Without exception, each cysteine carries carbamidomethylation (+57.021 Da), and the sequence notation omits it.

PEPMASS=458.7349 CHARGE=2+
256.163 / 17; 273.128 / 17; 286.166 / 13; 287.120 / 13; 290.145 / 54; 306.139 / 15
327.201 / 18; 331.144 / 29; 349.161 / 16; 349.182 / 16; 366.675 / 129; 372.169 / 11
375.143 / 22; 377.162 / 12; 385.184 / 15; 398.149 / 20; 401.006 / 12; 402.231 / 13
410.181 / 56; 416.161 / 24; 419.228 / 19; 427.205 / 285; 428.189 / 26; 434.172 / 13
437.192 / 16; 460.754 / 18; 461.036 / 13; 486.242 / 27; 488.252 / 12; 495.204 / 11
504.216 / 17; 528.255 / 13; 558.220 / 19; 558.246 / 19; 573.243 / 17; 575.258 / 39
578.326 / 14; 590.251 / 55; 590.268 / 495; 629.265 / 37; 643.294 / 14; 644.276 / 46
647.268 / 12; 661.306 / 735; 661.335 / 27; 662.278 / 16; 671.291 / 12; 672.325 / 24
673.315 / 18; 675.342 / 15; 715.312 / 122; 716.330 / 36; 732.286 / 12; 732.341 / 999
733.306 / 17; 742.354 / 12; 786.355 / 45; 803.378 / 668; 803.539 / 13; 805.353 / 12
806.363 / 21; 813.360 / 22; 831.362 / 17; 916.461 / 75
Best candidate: LAAAYHDR [firm]
Modifications: none
Chemical formula: C40H61N13O12
Precursor mass error: -1.1 ppm
Share of listed intensity explained: 81%
Backbone bonds with an ion: 7 of 7
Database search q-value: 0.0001
From protein: ABC transporter, ATP-binding protein cydD (cydD, A0A0H3C5L2)
Taxon: Caulobacter vibrioides
Peak labels:
256.163 / 17 [b3]; 273.128 / 17 [n/a]; 286.166 / 13 [n/a]; 287.120 / 13 [y4-NH3(2+)]; 290.145 / 54 [y2]; 306.139 / 15 [n/a]
327.201 / 18 [b4]; 331.144 / 29 [n/a]; 349.161 / 16 [n/a]; 349.182 / 16 [n/a]; 366.675 / 129 [y6(2+)]; 372.169 / 11 [int AYH]
375.143 / 22 [n/a]; 377.162 / 12 [n/a]; 385.184 / 15 [n/a]; 398.149 / 20 [n/a]; 401.006 / 12 [n/a]; 402.231 / 13 [n/a]
410.181 / 56 [y3-NH3]; 416.161 / 24 [n/a]; 419.228 / 19 [n/a]; 427.205 / 285 [y3]; 428.189 / 26 [n/a]; 434.172 / 13 [n/a]
437.192 / 16 [n/a]; 460.754 / 18 [n/a]; 461.036 / 13 [n/a]; 486.242 / 27 [n/a]; 488.252 / 12 [n/a]; 495.204 / 11 [n/a]
504.216 / 17 [n/a]; 528.255 / 13 [n/a]; 558.220 / 19 [n/a]; 558.246 / 19 [n/a]; 573.243 / 17 [y4-NH3]; 575.258 / 39 [n/a]
578.326 / 14 [n/a]; 590.251 / 55 [n/a]; 590.268 / 495 [y4]; 629.265 / 37 [n/a]; 643.294 / 14 [y5-H2O]; 644.276 / 46 [y5-NH3]
647.268 / 12 [n/a]; 661.306 / 735 [y5]; 661.335 / 27 [n/a]; 662.278 / 16 [n/a]; 671.291 / 12 [n/a]; 672.325 / 24 [n/a]
673.315 / 18 [n/a]; 675.342 / 15 [n/a]; 715.312 / 122 [y6-NH3]; 716.330 / 36 [n/a]; 732.286 / 12 [n/a]; 732.341 / 999 [y6]
733.306 / 17 [n/a]; 742.354 / 12 [b7]; 786.355 / 45 [y7-NH3]; 803.378 / 668 [y7]; 803.539 / 13 [n/a]; 805.353 / 12 [n/a]
806.363 / 21 [n/a]; 813.360 / 22 [n/a]; 831.362 / 17 [n/a]; 916.461 / 75 [precursor]

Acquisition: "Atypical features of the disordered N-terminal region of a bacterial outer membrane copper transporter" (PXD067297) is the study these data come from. The analysed material came from Caulobacter vibrioides NA1000. Experimental condition: strain: NA1000; medium: PYE. Proteolytic enzyme: trypsin. Analysis was carried out on timsTOF Pro.